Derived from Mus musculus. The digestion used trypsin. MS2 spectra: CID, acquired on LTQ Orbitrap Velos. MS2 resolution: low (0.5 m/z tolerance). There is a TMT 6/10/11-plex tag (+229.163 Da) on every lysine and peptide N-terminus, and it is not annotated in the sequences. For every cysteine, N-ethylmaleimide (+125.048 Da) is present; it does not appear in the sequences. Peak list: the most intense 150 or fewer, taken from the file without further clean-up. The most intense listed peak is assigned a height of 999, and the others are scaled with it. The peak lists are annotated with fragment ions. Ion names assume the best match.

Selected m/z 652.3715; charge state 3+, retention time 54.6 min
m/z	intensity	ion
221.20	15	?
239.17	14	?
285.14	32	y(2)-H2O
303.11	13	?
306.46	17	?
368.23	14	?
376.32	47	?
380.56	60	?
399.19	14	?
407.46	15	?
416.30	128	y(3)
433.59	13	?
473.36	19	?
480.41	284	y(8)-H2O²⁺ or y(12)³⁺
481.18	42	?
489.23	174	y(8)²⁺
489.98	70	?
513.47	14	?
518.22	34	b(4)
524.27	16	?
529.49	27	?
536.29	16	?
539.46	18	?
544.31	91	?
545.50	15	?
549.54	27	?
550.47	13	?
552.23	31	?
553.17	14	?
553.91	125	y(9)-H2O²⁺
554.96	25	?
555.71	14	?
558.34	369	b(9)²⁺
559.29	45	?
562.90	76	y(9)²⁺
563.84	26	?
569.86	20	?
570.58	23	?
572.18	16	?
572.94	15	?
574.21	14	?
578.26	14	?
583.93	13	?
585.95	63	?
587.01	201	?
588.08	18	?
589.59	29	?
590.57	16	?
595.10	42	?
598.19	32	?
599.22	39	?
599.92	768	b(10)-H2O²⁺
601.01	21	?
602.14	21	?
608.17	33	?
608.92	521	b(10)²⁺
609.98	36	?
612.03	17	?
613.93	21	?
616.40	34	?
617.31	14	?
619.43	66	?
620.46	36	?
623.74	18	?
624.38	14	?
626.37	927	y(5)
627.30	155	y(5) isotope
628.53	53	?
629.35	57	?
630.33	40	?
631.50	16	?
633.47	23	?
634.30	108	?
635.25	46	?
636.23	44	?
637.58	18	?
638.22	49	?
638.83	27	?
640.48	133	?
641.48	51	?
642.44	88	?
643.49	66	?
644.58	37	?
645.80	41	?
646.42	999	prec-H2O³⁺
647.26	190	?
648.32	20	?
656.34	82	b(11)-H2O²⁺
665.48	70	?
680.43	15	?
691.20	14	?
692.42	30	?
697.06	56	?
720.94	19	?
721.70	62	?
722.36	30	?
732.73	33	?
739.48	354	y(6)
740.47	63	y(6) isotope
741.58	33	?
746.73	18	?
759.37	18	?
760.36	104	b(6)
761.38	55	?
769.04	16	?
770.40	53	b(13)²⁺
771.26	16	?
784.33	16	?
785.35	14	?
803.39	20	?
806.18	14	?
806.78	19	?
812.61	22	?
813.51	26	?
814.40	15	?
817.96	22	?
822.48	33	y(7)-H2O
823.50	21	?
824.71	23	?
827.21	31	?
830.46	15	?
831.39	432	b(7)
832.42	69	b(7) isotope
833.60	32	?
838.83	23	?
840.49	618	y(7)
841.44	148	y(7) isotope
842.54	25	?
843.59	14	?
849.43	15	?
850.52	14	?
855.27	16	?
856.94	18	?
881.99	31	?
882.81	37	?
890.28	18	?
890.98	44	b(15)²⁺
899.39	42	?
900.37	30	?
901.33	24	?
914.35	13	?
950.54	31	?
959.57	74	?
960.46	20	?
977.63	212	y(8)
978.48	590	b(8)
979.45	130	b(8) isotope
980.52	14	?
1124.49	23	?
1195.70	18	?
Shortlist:
  GGSSEIAFHTIPLIQR | very strong
PTMs: only the fixed ones
Molecular formula: C85[13C]4H144N23[15N]O25
Monoisotopic mass: 1954.0839 Da
Matched intensity: 65%
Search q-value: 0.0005
Protein's organism: Mus musculus
Stretches of unproven order: G1-S4, E5-I6, P12-L13, I14-Q15